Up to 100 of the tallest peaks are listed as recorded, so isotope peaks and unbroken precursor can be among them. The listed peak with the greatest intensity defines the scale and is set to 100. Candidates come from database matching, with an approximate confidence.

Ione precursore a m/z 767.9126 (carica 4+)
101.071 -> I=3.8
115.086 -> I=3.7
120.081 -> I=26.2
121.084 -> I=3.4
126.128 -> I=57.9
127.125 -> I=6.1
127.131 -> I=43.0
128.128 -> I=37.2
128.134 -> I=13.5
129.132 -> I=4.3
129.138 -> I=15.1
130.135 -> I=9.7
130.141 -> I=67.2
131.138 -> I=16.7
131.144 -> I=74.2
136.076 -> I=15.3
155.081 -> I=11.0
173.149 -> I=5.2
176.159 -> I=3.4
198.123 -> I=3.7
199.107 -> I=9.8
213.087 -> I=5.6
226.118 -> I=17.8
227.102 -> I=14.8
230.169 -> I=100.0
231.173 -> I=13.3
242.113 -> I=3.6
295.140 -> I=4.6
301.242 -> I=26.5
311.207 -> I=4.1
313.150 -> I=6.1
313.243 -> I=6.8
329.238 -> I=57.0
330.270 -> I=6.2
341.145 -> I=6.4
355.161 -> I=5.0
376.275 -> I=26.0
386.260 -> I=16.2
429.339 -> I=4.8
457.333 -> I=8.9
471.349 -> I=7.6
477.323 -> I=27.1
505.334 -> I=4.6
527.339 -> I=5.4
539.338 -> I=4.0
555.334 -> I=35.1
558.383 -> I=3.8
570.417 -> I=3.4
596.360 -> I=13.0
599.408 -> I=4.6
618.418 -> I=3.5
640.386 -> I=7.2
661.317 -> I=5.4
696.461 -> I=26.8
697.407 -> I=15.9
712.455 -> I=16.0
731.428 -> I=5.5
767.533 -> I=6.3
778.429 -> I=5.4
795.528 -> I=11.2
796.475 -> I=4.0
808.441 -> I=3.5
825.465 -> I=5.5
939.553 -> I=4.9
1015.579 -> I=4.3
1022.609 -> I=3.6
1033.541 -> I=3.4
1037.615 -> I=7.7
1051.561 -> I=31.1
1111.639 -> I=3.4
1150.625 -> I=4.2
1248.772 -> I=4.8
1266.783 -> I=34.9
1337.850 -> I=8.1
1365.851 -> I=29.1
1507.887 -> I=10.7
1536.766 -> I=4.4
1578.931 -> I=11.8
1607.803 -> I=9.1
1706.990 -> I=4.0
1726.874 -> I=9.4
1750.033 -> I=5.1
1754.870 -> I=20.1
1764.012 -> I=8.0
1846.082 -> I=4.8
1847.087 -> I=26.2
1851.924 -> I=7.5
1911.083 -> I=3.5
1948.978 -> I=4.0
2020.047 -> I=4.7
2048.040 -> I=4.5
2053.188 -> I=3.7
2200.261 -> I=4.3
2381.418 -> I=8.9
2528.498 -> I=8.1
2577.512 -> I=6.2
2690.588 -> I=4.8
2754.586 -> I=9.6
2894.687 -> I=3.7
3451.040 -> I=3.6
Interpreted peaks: 376.275 -> y1 +K(tmt); 539.338 -> y2 +Y; 596.360 -> y3 +G; 796.475 -> y5 +SL; 1536.766 -> b11; 1607.803 -> b12 +A; 1754.870 -> b13 +F; 1851.924 -> b14 +P; 1948.978 -> b15 +P; 2048.040 -> b16 +V; 1726.874 -> a13; 2020.047 -> a16; 101.071 -> imm. Q; 120.081 -> imm. F; 136.076 -> imm. Y; 230.169 -> cleaved tag; 126.128 -> reporter; 127.125 -> reporter; 127.131 -> reporter; 128.128 -> reporter; 128.134 -> reporter; 129.132 -> reporter; 129.138 -> reporter; 130.135 -> reporter; 130.141 -> reporter; 131.138 -> reporter; 131.144 -> reporter; 121.084 -> imm. F isotope; 231.173 -> cleaved tag isotope
Call: (tmt)-C(cam)LQSGTLFRDEAFPPVPQSLGYK(tmt) - 90%
Chemical formula: C134[13C]8H220N32[15N]2O39S
Error: +0.2 ppm
Intensity explained: 47%
Backbone bonds with an ion: 10 of 22
Organism: Homo sapiens
Measured neutral mass: 3067.621 Da

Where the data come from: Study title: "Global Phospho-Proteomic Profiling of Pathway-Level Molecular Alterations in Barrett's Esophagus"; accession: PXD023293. In terms of species, the sample is from Homo sapiens. Sample conditions: material: esophageal biopsy; multiplexed: Barrett's esophagus, paired adjacent normal and non-Barrett's control biopsies. Digestion enzyme: trypsin. MS instrument: Q Exactive HF-X. Peaks come from MaxQuant's processed lists, in which most multiply charged fragments are given as 1+.